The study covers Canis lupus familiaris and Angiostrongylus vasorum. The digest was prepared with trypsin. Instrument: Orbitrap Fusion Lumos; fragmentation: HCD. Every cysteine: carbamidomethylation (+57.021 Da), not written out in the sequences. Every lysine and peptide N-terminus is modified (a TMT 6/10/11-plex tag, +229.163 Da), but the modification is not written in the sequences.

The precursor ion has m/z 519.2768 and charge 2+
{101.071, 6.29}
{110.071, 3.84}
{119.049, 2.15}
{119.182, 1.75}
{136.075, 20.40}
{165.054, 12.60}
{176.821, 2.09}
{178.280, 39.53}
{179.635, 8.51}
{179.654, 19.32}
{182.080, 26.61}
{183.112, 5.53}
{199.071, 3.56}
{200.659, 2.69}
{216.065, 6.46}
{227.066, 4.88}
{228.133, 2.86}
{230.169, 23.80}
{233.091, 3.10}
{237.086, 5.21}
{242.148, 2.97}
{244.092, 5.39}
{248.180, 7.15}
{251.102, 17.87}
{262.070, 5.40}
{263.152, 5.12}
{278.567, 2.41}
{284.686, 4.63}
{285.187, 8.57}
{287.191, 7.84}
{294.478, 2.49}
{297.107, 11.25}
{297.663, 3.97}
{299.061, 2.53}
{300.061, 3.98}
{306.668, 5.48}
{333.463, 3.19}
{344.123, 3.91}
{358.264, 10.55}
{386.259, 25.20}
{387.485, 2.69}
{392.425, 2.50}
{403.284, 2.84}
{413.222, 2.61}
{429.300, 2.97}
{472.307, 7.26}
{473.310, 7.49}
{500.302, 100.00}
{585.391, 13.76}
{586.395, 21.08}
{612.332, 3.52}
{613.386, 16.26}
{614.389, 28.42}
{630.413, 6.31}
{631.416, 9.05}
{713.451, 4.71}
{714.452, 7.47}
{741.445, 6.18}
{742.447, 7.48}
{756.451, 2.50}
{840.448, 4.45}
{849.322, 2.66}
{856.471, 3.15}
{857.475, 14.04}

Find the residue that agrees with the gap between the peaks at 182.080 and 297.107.
gap=115.027; residue=aspartate (D); residue mass=115.027

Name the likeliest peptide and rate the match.
GVNLQDY - confident

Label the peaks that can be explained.
500.302: b3
182.080: y1
386.259: b2
230.169: intact tag
136.075: imm(Y)
613.386: b4
585.391: a4
297.107: y2
358.264: a2
287.191: b1
472.307: a3
101.071: imm(Q)
741.445: b5
713.451: a5
856.471: b6

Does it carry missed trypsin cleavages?
Count: 0.

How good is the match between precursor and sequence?
We calculate m/z 519.2769, so the error is -0.2 ppm.

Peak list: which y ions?
y1 and y2.